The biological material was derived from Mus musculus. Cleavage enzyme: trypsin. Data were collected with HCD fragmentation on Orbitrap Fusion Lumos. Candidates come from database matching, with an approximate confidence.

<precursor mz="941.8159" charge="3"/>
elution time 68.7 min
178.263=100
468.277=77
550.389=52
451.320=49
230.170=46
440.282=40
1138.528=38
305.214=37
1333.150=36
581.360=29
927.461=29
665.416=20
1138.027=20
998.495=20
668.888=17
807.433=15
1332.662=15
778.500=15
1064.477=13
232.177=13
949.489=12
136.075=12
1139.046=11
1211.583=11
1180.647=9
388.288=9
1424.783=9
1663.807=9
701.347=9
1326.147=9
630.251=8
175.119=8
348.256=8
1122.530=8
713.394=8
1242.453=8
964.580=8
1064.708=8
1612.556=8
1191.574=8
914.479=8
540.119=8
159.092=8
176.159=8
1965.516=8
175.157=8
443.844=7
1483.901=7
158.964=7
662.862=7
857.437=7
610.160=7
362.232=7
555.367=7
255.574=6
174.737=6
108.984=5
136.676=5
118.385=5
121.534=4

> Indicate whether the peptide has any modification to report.
Yep: a TMTpro tag on the N-terminus, carbamidomethylation on C3 and a TMTpro tag on K18.

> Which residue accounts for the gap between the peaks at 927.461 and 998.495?
Here the gap is 71.034, a match for alanine (A) with its residue mass of 71.037.

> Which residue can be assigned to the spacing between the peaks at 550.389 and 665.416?
The gap amounts to 115.027; the matching residue is aspartate (D) at residue mass 115.027.

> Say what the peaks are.
451.320 y1 | 550.389 y2 | 665.416 y3 | 778.500 y4 | 964.580 y5 | 807.433 y10++ | 468.277 b1 | 581.360 b2 | 927.461 b5 | 998.495 b6 | 440.282 a1 | 713.394 a3 | 136.075 immonium Y | 159.092 immonium W | 305.214 cleaved tag

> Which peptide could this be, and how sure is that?
[TMTpro]-YIC[Carbamidomethyl]GEAPDYDRSQWLDVK[TMTpro], very high